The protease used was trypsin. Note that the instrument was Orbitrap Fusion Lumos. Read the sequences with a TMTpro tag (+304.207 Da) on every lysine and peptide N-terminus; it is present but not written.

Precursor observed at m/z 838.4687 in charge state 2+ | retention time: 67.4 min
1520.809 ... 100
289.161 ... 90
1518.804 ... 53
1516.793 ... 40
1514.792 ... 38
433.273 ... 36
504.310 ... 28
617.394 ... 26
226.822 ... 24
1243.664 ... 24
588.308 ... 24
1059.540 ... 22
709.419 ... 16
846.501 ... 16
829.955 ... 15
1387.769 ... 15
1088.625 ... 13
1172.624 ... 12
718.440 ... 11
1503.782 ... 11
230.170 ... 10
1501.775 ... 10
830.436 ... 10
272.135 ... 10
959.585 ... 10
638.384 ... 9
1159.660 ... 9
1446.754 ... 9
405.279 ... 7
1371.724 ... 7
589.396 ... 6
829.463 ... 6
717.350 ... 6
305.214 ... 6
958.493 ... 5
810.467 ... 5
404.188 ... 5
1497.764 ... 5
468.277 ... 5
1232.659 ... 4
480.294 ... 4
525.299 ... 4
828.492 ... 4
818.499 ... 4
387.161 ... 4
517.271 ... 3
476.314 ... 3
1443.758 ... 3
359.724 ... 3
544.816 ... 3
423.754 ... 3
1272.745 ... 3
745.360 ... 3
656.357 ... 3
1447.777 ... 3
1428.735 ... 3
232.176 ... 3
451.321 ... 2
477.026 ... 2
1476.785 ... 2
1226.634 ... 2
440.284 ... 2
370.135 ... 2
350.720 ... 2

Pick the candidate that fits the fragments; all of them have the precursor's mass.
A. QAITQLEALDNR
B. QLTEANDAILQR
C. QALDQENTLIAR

A = QAITQLEALDNR.

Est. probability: 99%
Annotated peaks:
y2-NH3: 272.135
y2: 289.161
intact tag: 305.214
y3-NH3: 387.161
y3: 404.188
a1: 405.279
b1: 433.273
a2: 476.314
b2: 504.310
y4: 517.271
y5: 588.308
a3: 589.396
b3: 617.394
y6: 717.350
b4: 718.440
a5: 818.499
b5-H2O: 828.492
precursor-H2O 2+: 829.463
precursor-NH3 2+: 829.955
y7: 830.436
b5: 846.501
y8: 958.493
b6: 959.585
y9: 1059.540
b7: 1088.625
b8: 1159.660
y10: 1172.624
y11-NH3: 1226.634
y11: 1243.664
b9: 1272.745
b10: 1387.769